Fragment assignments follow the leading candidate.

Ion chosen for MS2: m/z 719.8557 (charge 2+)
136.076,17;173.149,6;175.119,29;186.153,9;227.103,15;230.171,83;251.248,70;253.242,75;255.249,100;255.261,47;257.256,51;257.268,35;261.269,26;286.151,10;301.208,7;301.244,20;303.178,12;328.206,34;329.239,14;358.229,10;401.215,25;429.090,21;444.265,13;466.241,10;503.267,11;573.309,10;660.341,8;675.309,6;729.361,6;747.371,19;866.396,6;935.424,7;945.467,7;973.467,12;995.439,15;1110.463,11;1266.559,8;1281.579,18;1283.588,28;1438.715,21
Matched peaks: {"175.119": "y1", "303.178": "y2", "466.241": "y3", "866.396": "y7", "995.439": "y8", "1110.463": "y9", "329.239": "b1", "444.265": "b2", "573.309": "b3", "660.341": "b4", "747.371": "b5", "973.467": "b7", "286.151": "y2-NH3", "675.309": "y5-NH3", "729.361": "b5-H2O", "301.244": "a1", "945.467": "a7", "136.076": "imm. Y", "230.171": "cleaved tag"}
Likeliest peptide: (+229.16)-VDESSPEYQR [very strong, 99%]
Chemical formula: C58[13C]4H96N15[15N]O23
Precursor mass error: +2.1 ppm
Bond coverage: 8 of 9
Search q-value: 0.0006
Source protein: Alpha-adducin (A0A3Q2DJQ1)
Location: 28-37
Observed mass: 1437.697 Da
Order taken from the database: P6-E7

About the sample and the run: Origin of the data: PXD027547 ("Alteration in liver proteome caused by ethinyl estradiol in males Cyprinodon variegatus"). Sampled organism(s): Cyprinodon variegatus. Experimental condition: run type: fraction series; material: liver; sex: male; TMT mix: 5 ethinyl estradiol 100 ng/L pools and 5 solvent control (DMSO) pools; time: 7 days exposure. Protease for the digest: trypsin. Measured on LTQ Orbitrap Elite.